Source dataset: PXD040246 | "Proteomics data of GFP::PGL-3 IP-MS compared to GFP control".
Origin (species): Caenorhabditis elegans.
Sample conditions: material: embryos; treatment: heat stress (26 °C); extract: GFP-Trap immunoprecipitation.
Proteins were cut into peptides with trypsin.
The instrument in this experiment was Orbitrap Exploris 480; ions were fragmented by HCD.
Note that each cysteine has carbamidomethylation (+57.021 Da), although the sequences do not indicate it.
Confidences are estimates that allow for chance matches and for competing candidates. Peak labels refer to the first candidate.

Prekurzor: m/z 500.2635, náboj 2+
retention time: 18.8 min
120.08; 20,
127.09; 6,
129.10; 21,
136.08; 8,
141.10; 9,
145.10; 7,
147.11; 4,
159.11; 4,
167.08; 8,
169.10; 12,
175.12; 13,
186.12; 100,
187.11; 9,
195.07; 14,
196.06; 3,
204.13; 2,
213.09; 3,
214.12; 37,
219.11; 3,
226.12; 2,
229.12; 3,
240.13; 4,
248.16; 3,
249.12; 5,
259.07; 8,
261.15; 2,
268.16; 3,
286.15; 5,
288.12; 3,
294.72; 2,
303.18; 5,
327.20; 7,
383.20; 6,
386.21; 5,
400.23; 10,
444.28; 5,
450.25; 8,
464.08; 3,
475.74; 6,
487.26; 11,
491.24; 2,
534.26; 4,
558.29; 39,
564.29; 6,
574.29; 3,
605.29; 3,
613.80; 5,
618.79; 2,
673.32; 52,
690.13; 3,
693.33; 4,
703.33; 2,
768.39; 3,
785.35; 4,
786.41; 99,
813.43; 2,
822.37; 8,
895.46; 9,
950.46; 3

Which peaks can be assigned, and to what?
y1 (175.12), y2 (303.18), y3 (400.23), y4 (487.26), y5 (558.29), y6 (673.32), y7 (786.41), b2 (214.12), b3 (327.20), y2-NH3 (286.15), y3-NH3 (383.20), y7-H2O (768.39), a2 (186.12), int LD (229.12)

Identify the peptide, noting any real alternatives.
1. NVLDASPQR - 99%

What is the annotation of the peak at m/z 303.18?
m/z 303.18 is labelled y2, which refers to the last 2 residues (QR), charge 1+.